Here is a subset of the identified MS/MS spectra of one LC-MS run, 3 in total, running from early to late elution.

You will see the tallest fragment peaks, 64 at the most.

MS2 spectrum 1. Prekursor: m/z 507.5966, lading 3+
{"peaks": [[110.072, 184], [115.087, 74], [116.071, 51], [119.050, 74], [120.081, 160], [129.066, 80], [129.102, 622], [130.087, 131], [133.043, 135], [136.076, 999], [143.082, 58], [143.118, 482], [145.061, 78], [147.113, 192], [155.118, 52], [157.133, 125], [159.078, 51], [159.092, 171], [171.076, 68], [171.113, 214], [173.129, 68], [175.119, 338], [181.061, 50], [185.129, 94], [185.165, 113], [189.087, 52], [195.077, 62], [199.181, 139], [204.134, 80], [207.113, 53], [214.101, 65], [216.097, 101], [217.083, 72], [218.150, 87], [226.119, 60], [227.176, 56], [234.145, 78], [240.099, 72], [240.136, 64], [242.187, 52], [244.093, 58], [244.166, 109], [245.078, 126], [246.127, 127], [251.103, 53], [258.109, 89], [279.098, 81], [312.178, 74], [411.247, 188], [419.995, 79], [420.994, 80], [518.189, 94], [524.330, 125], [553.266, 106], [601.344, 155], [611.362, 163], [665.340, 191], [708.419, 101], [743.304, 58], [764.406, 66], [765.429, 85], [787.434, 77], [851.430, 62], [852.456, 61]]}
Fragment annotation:
* 143.118 = a2
* 171.113 = b2
* 175.119 = y1
* 601.344 = y6-CH4SO
* 665.340 = y6
* 764.406 = y7
* 851.430 = y8
Proposed peptides:
1) GILAADESVGTM[Oxidation]GKR - very likely, 90%
Precursor mass error: +1.0 ppm | Observed mass: 1519.768 Da
Probably co-isolated: QEYDESGPSIVHR (3+, m/z 506.24): b2 258.109, y2 312.178, y3 411.247, y4 524.330, y5 611.362, y6 708.419

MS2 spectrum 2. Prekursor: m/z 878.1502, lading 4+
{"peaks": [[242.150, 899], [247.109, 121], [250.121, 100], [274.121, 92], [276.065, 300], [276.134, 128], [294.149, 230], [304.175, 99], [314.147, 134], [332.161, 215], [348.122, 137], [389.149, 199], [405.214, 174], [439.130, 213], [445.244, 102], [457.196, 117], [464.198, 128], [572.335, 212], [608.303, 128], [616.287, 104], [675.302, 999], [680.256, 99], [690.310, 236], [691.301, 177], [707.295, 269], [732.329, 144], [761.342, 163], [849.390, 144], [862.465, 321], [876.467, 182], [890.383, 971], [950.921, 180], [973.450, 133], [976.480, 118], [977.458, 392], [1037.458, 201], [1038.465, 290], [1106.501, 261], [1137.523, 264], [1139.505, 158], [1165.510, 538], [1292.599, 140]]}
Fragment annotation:
* 242.150 = int. AGI
* 294.149 = y2
* 304.175 = b2
* 332.161 = int. PSF
* 405.214 = int. SFLG
* 445.244 = int. PSFL
* 464.198 = b3
* 608.303 = y5
* 675.302 = b11 2+
* 690.310 = b5
* 761.342 = b6
* 890.383 = b7
* 950.921 = y17 2+
* 973.450 = y8
* 1037.458 = b8
* 1165.510 = b9
Proposed peptides:
1) FRC[Carbamidomethyl]PEAEFQPSFLGM[Oxidation]ESAGIHETTYNSIM[Oxidation]K - very likely, 90%
Precursor mass error: -0.6 ppm | Observed mass: 3508.572 Da

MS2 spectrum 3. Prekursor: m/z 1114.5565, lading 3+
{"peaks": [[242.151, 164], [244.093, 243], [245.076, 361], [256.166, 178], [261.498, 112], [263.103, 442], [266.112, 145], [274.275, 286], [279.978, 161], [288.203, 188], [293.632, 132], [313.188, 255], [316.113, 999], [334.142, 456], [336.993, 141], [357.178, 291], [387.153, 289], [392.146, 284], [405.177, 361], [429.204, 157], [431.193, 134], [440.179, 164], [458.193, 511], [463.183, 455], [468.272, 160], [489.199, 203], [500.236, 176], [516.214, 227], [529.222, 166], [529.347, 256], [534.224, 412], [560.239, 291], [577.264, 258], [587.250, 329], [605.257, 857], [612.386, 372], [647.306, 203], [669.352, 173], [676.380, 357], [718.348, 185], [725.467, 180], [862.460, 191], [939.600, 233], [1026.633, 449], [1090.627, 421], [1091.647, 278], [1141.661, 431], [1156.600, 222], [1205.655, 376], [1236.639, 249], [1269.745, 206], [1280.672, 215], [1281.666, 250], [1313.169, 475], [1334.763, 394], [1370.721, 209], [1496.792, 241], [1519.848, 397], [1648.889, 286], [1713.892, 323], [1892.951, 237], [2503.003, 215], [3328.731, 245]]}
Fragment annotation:
* 256.166 = int. AIA
* 288.203 = y2
* 313.188 = int. IAQ
* 316.113 = int. DEA
* 334.142 = int. AFD
* 357.178 = int. QLD
* 392.146 = int. FDE
* 405.177 = b4
* 463.183 = int. AFDE
* 516.214 = b5-H2O
* 529.347 = y4
* 534.224 = b5
* 577.264 = a6
* 587.250 = b6-H2O
* 605.257 = b6
* 612.386 = y5-CH4SO
* 676.380 = y5
* 725.467 = y6-CH4SO
* 939.600 = y8-CH4SO
* 1026.633 = y9-CH4SO
* 1090.627 = y9
* 1141.661 = y10-CH4SO
* 1205.655 = y10
* 1269.745 = y11-CH4SO
* 1519.848 = y13-CH4SO
* 1648.889 = y14-CH4SO
Proposed peptides:
1) AAFDEAIAQLDQLNEESYKDSTLIM[Oxidation]QLLR - very likely, 90%
Precursor mass error: -0.6 ppm | Observed mass: 3340.648 Da

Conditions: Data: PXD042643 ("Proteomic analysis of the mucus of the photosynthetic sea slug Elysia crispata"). Species sampled: Elysia crispata. The study characterises the protein composition of mucus secreted by the photosynthetic sea slug Elysia crispata. Mucus was collected from laboratory-reared adults as three pooled samples (seven animals each) to assess sampling reproducibility and annotate mucus protein functions. Sample details: material: mucus; time: adult. Proteins were digested with trypsin. The instrument in this experiment was Q Exactive; ions were fragmented by HCD.